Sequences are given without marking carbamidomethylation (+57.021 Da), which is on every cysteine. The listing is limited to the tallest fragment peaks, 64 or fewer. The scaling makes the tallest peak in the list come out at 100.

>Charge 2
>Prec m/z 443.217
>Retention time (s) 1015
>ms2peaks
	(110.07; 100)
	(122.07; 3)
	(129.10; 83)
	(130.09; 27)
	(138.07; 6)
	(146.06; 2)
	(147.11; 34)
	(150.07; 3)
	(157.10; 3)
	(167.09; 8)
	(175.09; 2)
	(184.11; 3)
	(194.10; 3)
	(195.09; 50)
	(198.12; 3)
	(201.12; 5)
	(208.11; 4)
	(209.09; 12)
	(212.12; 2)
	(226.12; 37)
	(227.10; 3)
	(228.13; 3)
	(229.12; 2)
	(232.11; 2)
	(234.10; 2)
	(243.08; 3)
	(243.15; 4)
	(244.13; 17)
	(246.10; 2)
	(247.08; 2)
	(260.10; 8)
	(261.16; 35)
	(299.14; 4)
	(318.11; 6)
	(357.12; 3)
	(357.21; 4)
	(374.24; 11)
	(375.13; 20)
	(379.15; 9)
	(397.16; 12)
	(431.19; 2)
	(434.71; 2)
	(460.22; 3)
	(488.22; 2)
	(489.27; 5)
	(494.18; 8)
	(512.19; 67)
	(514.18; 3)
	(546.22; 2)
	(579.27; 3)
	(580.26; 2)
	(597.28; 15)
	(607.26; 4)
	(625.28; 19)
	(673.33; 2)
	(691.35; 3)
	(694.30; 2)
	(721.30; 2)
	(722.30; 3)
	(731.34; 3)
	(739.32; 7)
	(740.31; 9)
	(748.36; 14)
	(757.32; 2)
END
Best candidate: HGW(ox)DINK
Probability: 90%
Theoretical neutral mass: 884.4141 Da; Intensity explained: 83%; Organism: Homo sapiens; Neutral mass: 884.419 Da
Matched peaks: immonium H 110.07, y_1-H2O 129.10, b_4 512.19, b_2 195.09, y_2 261.16, y_1 147.11, y_1-NH3 130.09, internal GW(ox)D 375.13, b_5 625.28, y_2-NH3 244.13, a_5 597.28, y_6 748.36, b_3 397.16, y_3 374.24, b_3-H2O 379.15, internal GW(ox) 260.10, b_4-H2O 494.18, a_2 167.09, b_6 739.32, internal W(ox)D 318.11, y_4 489.27, internal DI-CO 201.12, y_2-H2O 243.15, y_3-NH3 357.21, b_5-H2O 607.26, b_6-NH3 722.30, internal IN 228.13, y_5 691.35, y_6-NH3 731.34, internal GW(ox)-CO 232.11, internal W(ox)DI 431.19, p-NH3++ 434.71, internal GW(ox)DI 488.22, b_6-H2O 721.30, internal DI 229.12, y_5-H2O 673.33

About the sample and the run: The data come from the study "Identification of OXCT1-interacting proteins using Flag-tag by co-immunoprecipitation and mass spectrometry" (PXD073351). Sample species: Homo sapiens. Experimental condition: strain: Huh7; material: cells; extract: Flag immunoprecipitate, in-gel trypsin digest. Cleavage enzyme: trypsin. Note that the data were acquired on Q Exactive HF-X with HCD fragmentation.